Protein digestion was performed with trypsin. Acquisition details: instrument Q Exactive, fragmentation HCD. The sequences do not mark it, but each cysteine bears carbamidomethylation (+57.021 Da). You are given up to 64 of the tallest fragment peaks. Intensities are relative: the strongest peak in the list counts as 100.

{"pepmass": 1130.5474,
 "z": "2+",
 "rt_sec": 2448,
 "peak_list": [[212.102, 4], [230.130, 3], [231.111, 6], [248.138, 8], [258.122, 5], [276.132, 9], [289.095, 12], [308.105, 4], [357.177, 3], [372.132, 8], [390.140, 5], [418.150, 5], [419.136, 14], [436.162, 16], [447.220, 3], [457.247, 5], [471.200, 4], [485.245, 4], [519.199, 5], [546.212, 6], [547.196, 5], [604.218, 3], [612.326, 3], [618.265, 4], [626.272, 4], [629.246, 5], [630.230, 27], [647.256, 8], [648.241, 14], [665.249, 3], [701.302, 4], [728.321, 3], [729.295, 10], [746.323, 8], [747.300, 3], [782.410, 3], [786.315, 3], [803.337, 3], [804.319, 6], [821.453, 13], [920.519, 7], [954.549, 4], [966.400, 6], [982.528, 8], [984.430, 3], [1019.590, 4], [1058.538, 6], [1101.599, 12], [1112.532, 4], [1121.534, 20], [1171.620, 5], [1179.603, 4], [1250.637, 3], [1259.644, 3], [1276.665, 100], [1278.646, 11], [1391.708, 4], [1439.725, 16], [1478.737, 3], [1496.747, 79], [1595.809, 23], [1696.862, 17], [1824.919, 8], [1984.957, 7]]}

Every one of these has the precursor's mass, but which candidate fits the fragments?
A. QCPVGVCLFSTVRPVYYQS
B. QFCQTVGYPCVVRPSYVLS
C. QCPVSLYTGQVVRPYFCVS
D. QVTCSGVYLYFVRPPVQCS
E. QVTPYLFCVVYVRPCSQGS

B (QFCQTVGYPCVVRPSYVLS). Looking at matched b and y ions, we get 1 for A, 14 for B, 1 for C, 0 for D and 0 for E.

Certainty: 99%
Peak assignments: 248.14 is a2; 258.12 is b2-18; 276.13 is b2; 289.10 is internal-CQ; 308.11 is internal-FC; 372.13 is internal-CQT-18; 390.14 is internal-CQT; 418.15 is b3-18; 419.14 is b3-17; 436.16 is b3; 447.22 is internal-PSYV; 546.21 is b4-18; 547.20 is b4-17; 612.33 is internal-PCVVR; 647.26 is b5-18; 648.24 is b5-17; 746.32 is b6-18; 747.30 is b6-17; 803.34 is b7-18; 804.32 is b7-17; 821.45 is y7; 920.52 is y8; 966.40 is b8-18; 984.43 is b8; 1019.59 is y9; 1121.53 is precursor-18(2+); 1179.60 is y10; 1259.64 is y11-17; 1276.67 is y11; 1439.73 is y12; 1478.74 is y13-18; 1496.75 is y13; 1595.81 is y14; 1696.86 is y15; 1824.92 is y16; 1984.96 is y17